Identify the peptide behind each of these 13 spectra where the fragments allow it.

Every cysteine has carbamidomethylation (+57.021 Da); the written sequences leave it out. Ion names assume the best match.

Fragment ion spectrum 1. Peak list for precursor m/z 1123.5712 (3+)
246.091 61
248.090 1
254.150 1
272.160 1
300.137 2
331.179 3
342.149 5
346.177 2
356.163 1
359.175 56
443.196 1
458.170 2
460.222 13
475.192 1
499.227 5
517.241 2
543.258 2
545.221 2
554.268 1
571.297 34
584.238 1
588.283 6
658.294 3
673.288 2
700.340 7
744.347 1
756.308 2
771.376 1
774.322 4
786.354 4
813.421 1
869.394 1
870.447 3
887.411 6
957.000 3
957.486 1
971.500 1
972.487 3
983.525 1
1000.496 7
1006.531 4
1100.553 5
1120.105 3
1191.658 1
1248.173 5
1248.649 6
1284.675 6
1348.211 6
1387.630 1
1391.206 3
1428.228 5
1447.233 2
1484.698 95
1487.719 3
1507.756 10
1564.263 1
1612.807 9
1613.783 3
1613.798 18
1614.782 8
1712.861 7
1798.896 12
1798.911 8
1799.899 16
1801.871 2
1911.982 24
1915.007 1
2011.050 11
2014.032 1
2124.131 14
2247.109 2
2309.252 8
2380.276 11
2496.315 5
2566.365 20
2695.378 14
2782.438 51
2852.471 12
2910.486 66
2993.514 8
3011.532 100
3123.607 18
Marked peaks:
  571.297 y6
  700.340 y7
  813.421 y8
  971.500 y10
  1387.630 y14
  1484.698 y15
  1612.807 y16
  1798.896 y18
  1911.982 y19
  2011.050 y20
  2124.131 y21
  1391.206 y28^2
  2852.471 y29
  3123.607 y32
  246.091 b2
  359.175 b3
  460.222 b4
  517.241 b5
  588.283 b6
  554.268 y6-NH3
  2993.514 y31-NH3
  342.149 b3-NH3
  443.196 b4-NH3
  499.227 b5-H2O
  658.294 b7-NH3
  786.354 b8-H2O
  331.179 a3
  254.150 int ITG-H2O
  272.160 int ITG
  346.177 int MIT
  1799.899 y18 iso1
Likeliest peptide: NMITGASEADAAILVISVKPGETEASIEPGGQGR (99%)
Modifications: none

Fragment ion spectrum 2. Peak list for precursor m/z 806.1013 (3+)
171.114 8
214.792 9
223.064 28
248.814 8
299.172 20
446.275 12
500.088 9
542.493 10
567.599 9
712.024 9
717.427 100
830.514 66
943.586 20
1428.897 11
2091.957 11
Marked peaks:
  446.275 y4
  717.427 y7
  830.514 y8
  943.586 y9
  1428.897 y13
  171.114 b2
  299.172 b3
Likeliest peptide: GLQMEEQGDPFKILIGTILSAR (90%)
Modifications: none

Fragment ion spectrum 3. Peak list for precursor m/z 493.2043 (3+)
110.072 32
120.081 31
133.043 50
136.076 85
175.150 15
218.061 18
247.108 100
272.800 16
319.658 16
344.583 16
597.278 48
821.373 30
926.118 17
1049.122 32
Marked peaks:
  597.278 y4
  821.373 y6
  218.061 int CG
  110.072 H immonium
  120.081 F immonium
  133.043 C(cam) immonium
  136.076 Y immonium
Likeliest peptide: EYCGFSHYQMR (60%)

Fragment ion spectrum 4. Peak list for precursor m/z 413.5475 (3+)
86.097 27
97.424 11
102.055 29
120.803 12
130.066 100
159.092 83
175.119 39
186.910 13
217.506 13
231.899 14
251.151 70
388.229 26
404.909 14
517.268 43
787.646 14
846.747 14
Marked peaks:
  175.119 y1
  388.229 y3
  517.268 y4
  251.151 b2
  86.097 L/I immonium
  102.055 E immonium
  159.092 W immonium
Likeliest peptide: LHGLDWENVR (90%)
Modifications: none

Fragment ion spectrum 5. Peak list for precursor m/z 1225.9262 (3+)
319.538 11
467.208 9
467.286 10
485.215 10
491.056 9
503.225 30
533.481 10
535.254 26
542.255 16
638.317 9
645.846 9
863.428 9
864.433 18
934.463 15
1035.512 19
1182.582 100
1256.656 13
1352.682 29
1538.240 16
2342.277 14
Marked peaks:
  535.254 y4
  863.428 y7
  934.463 y8
  1035.512 y9
  1182.582 y10
  1352.682 y12
  503.225 b5
  485.215 b5-H2O
  542.255 int PTTGNA
Likeliest peptide: GSAWTPTTGNAITMTFIETGANTGIFTATNIEMQK (60%)

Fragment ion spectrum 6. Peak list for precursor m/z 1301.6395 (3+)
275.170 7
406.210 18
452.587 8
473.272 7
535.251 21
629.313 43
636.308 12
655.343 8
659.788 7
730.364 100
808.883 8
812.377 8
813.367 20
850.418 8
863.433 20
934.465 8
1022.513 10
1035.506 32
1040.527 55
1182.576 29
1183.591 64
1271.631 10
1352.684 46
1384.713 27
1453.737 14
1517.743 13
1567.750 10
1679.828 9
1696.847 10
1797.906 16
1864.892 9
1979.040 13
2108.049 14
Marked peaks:
  275.170 y2
  406.210 y3
  535.251 y4
  863.433 y7
  934.465 y8
  1035.506 y9
  1182.576 y10
  1352.684 y12
  1453.737 y13
  1567.750 y14
  629.313 b6
  730.364 b7
  636.308 b13^2
  808.883 b16^2
  1864.892 b18
  850.418 b17-H2O^2
Likeliest peptide: ARGSAWTPTTGNAITMTFIETGANTGIFTATNIEMQK (90%)
Modifications: none

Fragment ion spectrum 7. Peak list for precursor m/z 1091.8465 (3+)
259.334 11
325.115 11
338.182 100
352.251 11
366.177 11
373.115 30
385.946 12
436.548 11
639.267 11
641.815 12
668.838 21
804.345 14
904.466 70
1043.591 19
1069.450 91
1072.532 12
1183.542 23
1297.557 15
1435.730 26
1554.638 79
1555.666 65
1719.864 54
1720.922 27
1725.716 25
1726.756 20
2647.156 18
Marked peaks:
  338.182 y2
  639.267 y5
  1069.450 y10
  1297.557 y12
  1554.638 y14
  1725.716 y16
  904.466 b7
  668.838 b11^2
  1435.730 b12
  1719.864 b15
  373.115 int PCD
Likeliest peptide: KAFKEHYPATYVIGNPCDITGSANADDYR (90%)
Modifications: only the fixed ones

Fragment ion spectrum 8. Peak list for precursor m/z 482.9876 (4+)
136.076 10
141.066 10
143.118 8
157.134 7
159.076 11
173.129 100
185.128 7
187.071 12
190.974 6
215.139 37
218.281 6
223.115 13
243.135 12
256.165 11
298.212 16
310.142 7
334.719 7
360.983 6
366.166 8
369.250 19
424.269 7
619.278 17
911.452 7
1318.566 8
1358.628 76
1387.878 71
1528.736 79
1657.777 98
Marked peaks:
  619.278 y4
  310.142 y4^2
  1358.628 y10
  1528.736 y12
  1657.777 y13
  159.076 b2
  141.066 b2-H2O
  187.071 int EG
  215.139 int IE-CO
  243.135 int IE
  424.269 int GIPR
Likeliest peptide: ASIEGIPREDLEHFCR (90%)
Modifications: only the fixed ones

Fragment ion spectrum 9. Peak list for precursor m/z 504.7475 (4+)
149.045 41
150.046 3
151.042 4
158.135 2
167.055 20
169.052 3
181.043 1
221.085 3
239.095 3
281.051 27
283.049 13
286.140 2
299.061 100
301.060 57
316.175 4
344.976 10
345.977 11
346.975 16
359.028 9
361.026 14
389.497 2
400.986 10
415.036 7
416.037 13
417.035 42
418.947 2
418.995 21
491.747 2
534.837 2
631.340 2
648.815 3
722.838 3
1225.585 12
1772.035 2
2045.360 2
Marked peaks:
  631.340 y4
  316.175 y4^2
  491.747 y7^2
  1225.585 y10
  648.815 y11^2
Likeliest peptide: TSVEGVFAAGDVHDHRYR (60%)

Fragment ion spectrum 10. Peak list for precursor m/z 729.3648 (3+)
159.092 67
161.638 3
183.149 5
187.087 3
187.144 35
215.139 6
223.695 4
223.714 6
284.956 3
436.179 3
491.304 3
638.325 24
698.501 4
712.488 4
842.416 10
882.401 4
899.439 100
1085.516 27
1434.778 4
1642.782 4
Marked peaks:
  638.325 y5
  842.416 y7
  899.439 y8
  1085.516 y9
  215.139 b2
  187.144 a2
  159.092 W immonium
Likeliest peptide: TIWGFQTGPLWGGFAQYTR (90%)
Modifications: none

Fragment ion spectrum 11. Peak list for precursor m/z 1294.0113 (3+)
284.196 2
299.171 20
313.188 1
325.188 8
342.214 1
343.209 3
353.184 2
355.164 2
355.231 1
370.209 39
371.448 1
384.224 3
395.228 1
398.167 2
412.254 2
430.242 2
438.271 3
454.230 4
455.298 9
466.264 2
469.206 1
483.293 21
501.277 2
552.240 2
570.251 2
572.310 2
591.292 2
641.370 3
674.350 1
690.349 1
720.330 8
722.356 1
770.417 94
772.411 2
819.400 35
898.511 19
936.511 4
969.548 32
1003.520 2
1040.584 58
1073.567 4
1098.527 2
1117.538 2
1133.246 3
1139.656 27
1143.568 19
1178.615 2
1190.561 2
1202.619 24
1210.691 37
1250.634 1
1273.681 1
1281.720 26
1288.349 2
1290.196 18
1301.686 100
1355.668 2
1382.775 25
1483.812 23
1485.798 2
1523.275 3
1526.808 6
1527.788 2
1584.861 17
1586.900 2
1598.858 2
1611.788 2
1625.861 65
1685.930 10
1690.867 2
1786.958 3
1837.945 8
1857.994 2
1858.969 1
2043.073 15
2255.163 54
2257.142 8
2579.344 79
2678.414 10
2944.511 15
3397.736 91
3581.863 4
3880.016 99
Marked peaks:
  343.209 y3
  430.242 y4
  501.277 y5
  572.310 y6
  770.417 y8
  898.511 y9
  969.548 y10
  1040.584 y11
  1139.656 y12
  1210.691 y13
  1281.720 y14
  641.370 y14^2
  1382.775 y15
  1483.812 y16
  1584.861 y17
  1685.930 y18
  1786.958 y19
  1857.994 y20
  2043.073 y22
  2255.163 y24
  2579.344 y27
  2678.414 y28
  2944.511 y30
  3397.736 y34
  3581.863 y36
  299.171 b3
  370.209 b4
  483.293 b5
  936.511 b9
  1073.567 b10
  1202.619 b11
  1301.686 b12
  1526.808 b14
  1625.861 b15
  1837.945 b17
  1690.867 y34-NH3^2
  353.184 b4-NH3
  466.264 b5-NH3
  342.214 a4
  455.298 a5
  1288.349 precursor-NH3^3
  3880.016 precursor
  284.196 int VAL
  313.188 int AAVA
  325.188 int VPQ
  355.164 int PQE
  398.167 int PDGQ
  412.254 int QVAL
  454.230 int PQEV
  469.206 int PDGQA
  570.251 int PDGQAT
  591.292 int PQEVH
  720.330 int PQEVHE
Likeliest peptide: AQVALPQEVHEVPQVPDGQATTTTTAAVAAKPTAASPAR (99%)
Modifications: none

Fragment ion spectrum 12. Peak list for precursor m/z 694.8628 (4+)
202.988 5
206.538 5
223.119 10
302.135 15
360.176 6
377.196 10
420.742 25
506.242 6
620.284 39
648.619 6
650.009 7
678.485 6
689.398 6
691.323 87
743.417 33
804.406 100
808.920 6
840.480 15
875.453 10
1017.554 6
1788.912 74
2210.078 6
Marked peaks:
  377.196 y3
  506.242 y4
  620.284 y5
  691.323 y6
  804.406 y7
  875.453 y8
  302.135 b3
  1788.912 b16
  360.176 y3-NH3
Likeliest peptide: TAEAEKLLEGVYRDVNIALANEMAR (90%)
Modifications: none

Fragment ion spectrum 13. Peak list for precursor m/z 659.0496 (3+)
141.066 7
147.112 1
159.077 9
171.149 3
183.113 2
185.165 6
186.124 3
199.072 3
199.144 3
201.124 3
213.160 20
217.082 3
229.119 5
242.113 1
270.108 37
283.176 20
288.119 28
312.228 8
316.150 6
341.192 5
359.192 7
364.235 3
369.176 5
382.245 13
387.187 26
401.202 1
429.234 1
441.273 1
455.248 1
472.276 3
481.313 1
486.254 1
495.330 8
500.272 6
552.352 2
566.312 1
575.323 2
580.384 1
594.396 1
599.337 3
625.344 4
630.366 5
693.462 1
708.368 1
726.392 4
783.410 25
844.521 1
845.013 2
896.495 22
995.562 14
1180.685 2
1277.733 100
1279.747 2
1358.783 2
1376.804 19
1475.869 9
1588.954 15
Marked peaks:
  147.112 y1
  341.192 y3
  625.344 y6
  726.392 y7
  783.410 y8
  896.495 y9
  995.562 y10
  1180.685 y12
  1277.733 y13
  1376.804 y14
  1475.869 y15
  1588.954 y16
  844.521 y17^2
  159.077 b2
  288.119 b3
  387.187 b4
  500.272 b5
  599.337 b6
  630.366 y13-H2O^2
  1358.783 y14-H2O
  141.066 b2-H2O
  270.108 b3-H2O
  369.176 b4-H2O
  359.192 a4
  472.276 a5
  171.149 int VV-CO
  185.165 int VI-CO
  186.124 int GK
  199.072 int SE-H2O
  199.144 int VV
  201.124 int EV-CO
  213.160 int VI
  217.082 int SE
  229.119 int EV
  283.176 int PGK
  312.228 int VIV
  316.150 int SEV
  382.245 int VPGK
  429.234 int SEVI
  441.273 int EVIV
  495.330 int PGKVL
  552.352 int PGKVLG
Likeliest peptide: ASEVIVVPGKVLGTGNLGHK (99%)
Modifications: none

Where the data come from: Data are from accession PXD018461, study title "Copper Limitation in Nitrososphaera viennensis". The sample originates from Nitrososphaera viennensis EN76. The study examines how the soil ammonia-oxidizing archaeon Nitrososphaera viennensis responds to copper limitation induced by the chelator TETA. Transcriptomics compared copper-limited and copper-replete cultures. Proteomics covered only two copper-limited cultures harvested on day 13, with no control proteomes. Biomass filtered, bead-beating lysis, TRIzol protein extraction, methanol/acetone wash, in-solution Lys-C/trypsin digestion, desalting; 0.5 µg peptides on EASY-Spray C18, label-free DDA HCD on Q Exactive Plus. The digest was prepared with trypsin. Acquisition was done on Q Exactive Plus. Charge deconvolution was applied to those fragments whose charge was readable.